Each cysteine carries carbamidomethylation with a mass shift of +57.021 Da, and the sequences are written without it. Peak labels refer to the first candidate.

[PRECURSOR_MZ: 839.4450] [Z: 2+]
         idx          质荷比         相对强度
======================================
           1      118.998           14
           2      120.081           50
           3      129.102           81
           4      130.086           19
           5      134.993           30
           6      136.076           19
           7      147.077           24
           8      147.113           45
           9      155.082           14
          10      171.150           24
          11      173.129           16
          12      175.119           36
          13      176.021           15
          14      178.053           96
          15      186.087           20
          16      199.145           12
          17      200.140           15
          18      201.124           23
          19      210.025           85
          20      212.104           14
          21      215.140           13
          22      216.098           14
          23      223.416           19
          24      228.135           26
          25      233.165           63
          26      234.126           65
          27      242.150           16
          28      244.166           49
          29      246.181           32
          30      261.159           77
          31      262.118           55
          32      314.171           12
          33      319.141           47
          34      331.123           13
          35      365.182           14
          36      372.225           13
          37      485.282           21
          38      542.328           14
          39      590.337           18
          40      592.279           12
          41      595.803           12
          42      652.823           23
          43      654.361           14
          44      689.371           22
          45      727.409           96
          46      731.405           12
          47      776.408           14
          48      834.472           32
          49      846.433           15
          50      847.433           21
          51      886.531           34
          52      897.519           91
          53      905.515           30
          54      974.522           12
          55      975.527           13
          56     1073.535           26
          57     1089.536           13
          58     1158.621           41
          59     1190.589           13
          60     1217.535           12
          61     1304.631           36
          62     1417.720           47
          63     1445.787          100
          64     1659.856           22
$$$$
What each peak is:
147.113: y(1)+ +K
246.181: y(2)+ +V
731.405: y(7)+
846.433: y(8)+ +D
974.522: y(9)+ +K
1089.536: y(10)+ +D
1190.589: y(11)+ +T
595.803: y(11)++
1304.631: y(12)+ +N
652.823: y(12)++
1417.720: y(13)+ +I
261.159: b(2)+ +FL
129.102: y(1)-H2O+
130.086: y(1)-NH3+
233.165: a(2)+
331.123: internal-NTD
120.081: imm. F
975.527: y(9)+ isotope
Candidate peptides:
  FLINTDKDNTNGVVK	99%
Chemical formula: C73H120N20O25
Monoisotopic mass: 1676.8733 Da
Precursor error: +1.2 ppm
Intensity explained: 29%
Backbone bonds with an ion: 9 of 14
Protein match: Ribosome biogenesis protein MAK21 (MAK21, Q12176)
Taxon: Saccharomyces cerevisiae
Observed mass: 1676.875 Da
Stretches of unproven order: F1-L2, N9-V13

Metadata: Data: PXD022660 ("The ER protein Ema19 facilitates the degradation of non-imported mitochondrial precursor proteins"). The study covers Chlamydomonas reinhardtii and Saccharomyces cerevisiae. Recorded for this sample: material: cell lysate; medium: full medium with 2% glucose; extract: GFP-Trap co-immunoprecipitation, on-bead tryptic digest. Peptides were generated by digestion with trypsin. The mass spectrometer used for acquisition was Q Exactive HF. Multiply charged fragments may be listed at their singly charged m/z, since the data were charge-deconvoluted.